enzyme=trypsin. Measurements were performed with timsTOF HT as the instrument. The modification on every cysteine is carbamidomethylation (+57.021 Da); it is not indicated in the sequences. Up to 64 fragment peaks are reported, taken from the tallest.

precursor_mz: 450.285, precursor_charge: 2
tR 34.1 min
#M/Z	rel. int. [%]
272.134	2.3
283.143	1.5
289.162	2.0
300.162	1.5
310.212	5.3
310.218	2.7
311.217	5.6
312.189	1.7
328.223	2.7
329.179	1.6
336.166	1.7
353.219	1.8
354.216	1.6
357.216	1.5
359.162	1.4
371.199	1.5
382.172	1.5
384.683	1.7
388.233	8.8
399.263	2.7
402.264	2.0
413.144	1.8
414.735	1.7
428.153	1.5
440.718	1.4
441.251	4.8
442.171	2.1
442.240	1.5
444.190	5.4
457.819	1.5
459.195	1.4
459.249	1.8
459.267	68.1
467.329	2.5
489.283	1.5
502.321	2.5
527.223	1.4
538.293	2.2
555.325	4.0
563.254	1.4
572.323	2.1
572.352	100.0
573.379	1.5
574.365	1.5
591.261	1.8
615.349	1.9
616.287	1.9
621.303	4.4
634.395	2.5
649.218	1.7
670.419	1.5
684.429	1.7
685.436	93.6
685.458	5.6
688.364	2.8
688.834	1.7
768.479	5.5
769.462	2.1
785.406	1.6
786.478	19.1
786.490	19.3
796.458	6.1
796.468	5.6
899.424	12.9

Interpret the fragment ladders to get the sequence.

At charge 2+, a precursor m/z of 450.285 gives a neutral mass of 898.555 Da.

The y ladder begins at 19.018 (water plus a proton) and is read from the C-terminus:
y2 289.162: +270.144 = a gap consistent with N + R
y3 388.233: +99.071 = V
y4 459.267: +71.034 = A
y5 572.352: +113.085 = L/I
y6 685.436: +113.084 = L/I
y7 786.478: +101.042 = T
What is left from the last y ion to MH+: 113.08 = L/I

Combined: LTLLAV(270.144 Da). These steps give only the mass of each gap. L stands for leucine or isoleucine, which have the same mass.

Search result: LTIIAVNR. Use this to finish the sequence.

270.144 Da is NR, whose residues add up to 270.144.
Calculated mass 898.560 Da; observed 898.555 Da.

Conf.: 99%
Fragment assignments:
ion	m/z
y2	289.162
y3	388.233
y4	459.267
y5	572.352
y6	685.436
y7	786.478
b3	328.223
y2-NH3	272.134
y4-NH3	442.240
y5-NH3	555.325
y7-H2O	768.479
y7-NH3	769.462
b3-H2O	310.212
internal-TIIA	399.263